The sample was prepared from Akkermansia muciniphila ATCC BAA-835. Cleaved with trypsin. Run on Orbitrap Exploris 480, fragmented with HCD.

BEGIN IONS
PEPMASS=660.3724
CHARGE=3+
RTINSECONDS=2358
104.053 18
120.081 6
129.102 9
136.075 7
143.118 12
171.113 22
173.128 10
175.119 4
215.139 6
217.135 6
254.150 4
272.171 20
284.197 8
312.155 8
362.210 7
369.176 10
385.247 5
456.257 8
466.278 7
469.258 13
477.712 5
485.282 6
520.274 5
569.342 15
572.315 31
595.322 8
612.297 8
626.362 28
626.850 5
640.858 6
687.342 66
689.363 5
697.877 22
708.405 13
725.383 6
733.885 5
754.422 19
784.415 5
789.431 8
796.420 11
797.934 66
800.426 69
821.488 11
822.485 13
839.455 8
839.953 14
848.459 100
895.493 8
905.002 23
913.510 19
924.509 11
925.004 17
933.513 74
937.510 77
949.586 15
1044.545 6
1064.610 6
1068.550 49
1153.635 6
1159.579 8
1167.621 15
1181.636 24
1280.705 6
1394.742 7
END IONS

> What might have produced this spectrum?
LGLTSLNLCDKLLERYK
Assignment confidence: 99%

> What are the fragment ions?
y(3) 466.278
y(4) 595.322
y(5) 708.405
y(6) 821.488
y(7) 949.586
y(8) 1064.610
y(9) 1167.621
y(10) 1280.705
y(10)++ 640.858
y(11) 1394.742
y(11)++ 697.877
y(12)++ 754.422
y(13)++ 797.934
y(14)++ 848.459
y(15)++ 905.002
y(16)++ 933.513
b(2) 171.113
b(3) 284.197
b(4) 385.247
y(1)-H2O 129.102
y(11)-NH3++ 689.363
y(14)-H2O++ 839.455
y(14)-NH3++ 839.953
y(16)-H2O++ 924.509
y(16)-NH3++ 925.004
a(2) 143.118
int(LT) 215.139
immonium Y 136.075
Probably co-isolated: RGIEIGPVDMLIDSNVPR/3 at m/z 661.02, with y(1) 175.119, y(2) 272.171, b(4) 456.257, y(4) 485.282, b(5) 569.342, y(5) 572.315, b(6) 626.362, y(6) 687.342, y(7) 800.426, b(8) 822.485, y(8) 913.510, b(9) 937.510, y(9) 1044.545, b(10) 1068.550, y(10) 1159.579, b(11) 1181.636